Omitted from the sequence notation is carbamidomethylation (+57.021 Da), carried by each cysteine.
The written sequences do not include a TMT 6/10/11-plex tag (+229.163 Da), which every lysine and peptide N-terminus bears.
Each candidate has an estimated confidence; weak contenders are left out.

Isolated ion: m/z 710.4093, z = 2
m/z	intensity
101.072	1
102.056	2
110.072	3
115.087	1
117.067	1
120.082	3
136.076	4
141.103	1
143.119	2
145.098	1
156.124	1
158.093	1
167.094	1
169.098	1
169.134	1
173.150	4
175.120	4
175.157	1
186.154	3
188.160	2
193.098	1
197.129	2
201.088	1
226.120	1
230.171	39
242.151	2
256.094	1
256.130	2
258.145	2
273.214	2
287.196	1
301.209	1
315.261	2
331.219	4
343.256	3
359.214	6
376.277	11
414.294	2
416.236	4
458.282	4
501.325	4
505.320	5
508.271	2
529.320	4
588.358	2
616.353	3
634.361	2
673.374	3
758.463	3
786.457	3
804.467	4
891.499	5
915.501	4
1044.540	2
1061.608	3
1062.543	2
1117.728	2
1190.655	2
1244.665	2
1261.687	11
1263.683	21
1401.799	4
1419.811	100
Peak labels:
m/z 102.056: E immonium
m/z 230.171: whole tag
m/z 258.145: internal GLS
m/z 331.219: a1
m/z 359.214: b1
m/z 376.277: y1
m/z 416.236: b2
m/z 501.325: a3
m/z 505.320: y2
m/z 529.320: b3
m/z 588.358: a4
m/z 616.353: b4
m/z 634.361: y3
m/z 673.374: b5
m/z 758.463: a6
m/z 786.457: b6
m/z 804.467: y5
m/z 891.499: y6
m/z 915.501: b7
m/z 1044.540: b8
m/z 1061.608: y8
m/z 1419.811: prec
Peptide: EGLSGLEEK, 0.99
Modifications: only the fixed ones
Elemental formula: C56[13C]8H108N12[15N]2O21
Bond coverage: 8 of 8
Protein match: Phosphoribosyl-ATP pyrophosphatase (hisE, Q0K695)

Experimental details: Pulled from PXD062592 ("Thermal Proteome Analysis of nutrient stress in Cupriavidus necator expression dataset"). Sample source (organism): Cupriavidus necator H16. The sample: strain: H16; material: cells. Peptides were produced with trypsin as the protease. Recorded on Q Exactive. Processing: isotope clusters collapsed and converted to charge 1; other peaks left as measured.